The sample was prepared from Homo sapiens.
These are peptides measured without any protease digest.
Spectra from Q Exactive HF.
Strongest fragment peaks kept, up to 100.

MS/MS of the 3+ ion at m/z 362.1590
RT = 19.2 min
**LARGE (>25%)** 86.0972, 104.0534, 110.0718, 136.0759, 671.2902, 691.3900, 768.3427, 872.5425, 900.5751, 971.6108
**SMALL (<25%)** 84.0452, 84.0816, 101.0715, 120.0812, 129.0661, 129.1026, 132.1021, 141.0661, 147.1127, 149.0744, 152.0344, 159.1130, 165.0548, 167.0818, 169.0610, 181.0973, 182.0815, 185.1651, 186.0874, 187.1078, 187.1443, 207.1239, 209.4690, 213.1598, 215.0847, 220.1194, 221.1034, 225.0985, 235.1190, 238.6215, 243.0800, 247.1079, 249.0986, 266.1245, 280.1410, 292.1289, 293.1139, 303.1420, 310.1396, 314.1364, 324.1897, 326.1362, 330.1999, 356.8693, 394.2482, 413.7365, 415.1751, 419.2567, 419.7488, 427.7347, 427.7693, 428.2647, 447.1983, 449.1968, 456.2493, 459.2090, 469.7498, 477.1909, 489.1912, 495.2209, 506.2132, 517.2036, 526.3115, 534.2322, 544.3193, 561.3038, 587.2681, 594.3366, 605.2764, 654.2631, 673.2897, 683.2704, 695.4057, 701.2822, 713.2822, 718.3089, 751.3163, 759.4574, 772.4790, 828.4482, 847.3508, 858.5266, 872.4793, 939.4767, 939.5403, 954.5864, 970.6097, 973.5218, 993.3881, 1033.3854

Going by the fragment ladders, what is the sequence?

Taking the precursor at m/z 362.1590 with its charge of 3+, we get a neutral mass of 1083.455 Da.

y series from the C-terminal end, starting value H2O + H+ (19.018):
y1 182.0815: +163.0637 = Y
y2 310.1396: +128.0581 = Q
y3 447.1983: +137.0587 = H
y4 534.2322: +87.0339 = S
y5 671.2902: +137.0580 = H
y6 768.3427: +97.0525 = P
Difference between MH+ and the last y ion: 316.12 = residues not identified by this step

These steps get as far as [316.12]PHSHQY, leaving the gaps open.

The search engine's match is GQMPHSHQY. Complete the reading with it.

- GQM: calculated 316.121, observed 316.12
Whole peptide: calculated 1083.456 Da, measured 1083.455.

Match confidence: secure
Fragment ions: 182.0815 = y1+; 310.1396 = y2+; 447.1983 = y3+; 534.2322 = y4+; 671.2902 = y5+; 768.3427 = y6+; 186.0874 = b2+; 292.1289 = y2-H2O+; 293.1139 = y2-NH3+; 517.2036 = y4-NH3+; 654.2631 = y5-NH3+; 751.3163 = y6-NH3+; 169.0610 = b2-NH3+; 459.2090 = internal-PHSH; 587.2681 = internal-PHSHQ; 84.0452 = imm(Q-NH3); 101.0715 = imm(Q); 104.0534 = imm(M); 110.0718 = imm(H); 136.0759 = imm(Y)